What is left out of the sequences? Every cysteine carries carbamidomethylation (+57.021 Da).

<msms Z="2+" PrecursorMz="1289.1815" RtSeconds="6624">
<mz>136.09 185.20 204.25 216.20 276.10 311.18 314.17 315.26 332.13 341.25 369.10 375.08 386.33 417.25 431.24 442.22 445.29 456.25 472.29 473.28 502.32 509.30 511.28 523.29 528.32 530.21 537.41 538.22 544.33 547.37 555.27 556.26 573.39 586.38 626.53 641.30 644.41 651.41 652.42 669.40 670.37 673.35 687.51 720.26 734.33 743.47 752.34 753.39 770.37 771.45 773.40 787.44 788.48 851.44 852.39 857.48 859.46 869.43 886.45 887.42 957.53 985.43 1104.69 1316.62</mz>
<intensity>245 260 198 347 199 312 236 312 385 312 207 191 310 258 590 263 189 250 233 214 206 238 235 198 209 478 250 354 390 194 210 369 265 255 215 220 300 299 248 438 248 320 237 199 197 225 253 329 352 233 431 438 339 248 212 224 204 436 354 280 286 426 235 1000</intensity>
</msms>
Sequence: NTLGSTLTVFQVPDFAVNELVQGK
Estimated probability: 99%
Calculated mass: 2576.3486 Da; Explained intensity: 42%; Backbone bonds with an ion: 12 of 23; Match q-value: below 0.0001; Neutral mass: 2576.348 Da; Residues whose order the peaks leave open: N1-T2, L3-G4, S5-V12, P13-D14, G23-K24
Peaks accounted for:
204.25 y2+
216.20 b2+
311.18 b3-H2O+
314.17 y3-H2O+
332.13 y3+
369.10 b4-NH3+
386.33 b4+
431.24 y4+
445.29 a5+
456.25 b5-NH3+
544.33 y5+
556.26 b6-H2O+
669.40 b7-H2O+
673.35 y6+
770.37 b8-H2O+
787.44 y7+
859.46 a9+
869.43 b9-H2O+
886.45 y8+
957.53 y9+
1104.69 y10+
1316.62 y12+

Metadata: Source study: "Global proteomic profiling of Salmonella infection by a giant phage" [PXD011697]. Recorded for this sample: organism: Salmonella enterica serovar Typhimurium; material: cells; medium: M9CA medium with glucose. enzyme=trypsin. The experiment used Orbitrap Fusion Lumos as its mass spectrometer. MS2 resolution: low (0.5 m/z tolerance).